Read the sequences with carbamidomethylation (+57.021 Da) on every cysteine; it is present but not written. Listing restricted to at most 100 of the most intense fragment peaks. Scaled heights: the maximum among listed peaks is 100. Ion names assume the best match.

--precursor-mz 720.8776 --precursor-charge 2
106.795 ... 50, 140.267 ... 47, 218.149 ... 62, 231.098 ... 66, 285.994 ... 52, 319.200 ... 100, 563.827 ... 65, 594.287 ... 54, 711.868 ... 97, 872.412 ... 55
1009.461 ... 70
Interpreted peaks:
mz,ion
218.149,y2 +AK
319.200,y3 +T
872.412,b8
1009.461,b9 +H
711.868,precursor-H2O 2+
Peptide: EADALTRDHITAK
Chance of being right: 0.90
Chemical formula: C60H101N19O22
Explained intensity: 54%
Cleavages seen: 4 of 12
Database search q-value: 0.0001
From protein: Aminopeptidase (BATR1942_10545, A0ABM5LYU6)
Measured neutral mass: 1439.741 Da
Residues the ladder does not order: E1-D8, A12-K13

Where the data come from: The sample analysed here came from Bacillus atrophaeus ATCC 9372. Recorded for this sample: strain: ATCC 9372; material: spores; extract: SDS-PAGE single band, trypsin digest. Cleaved with trypsin. Recorded on Q Exactive HF.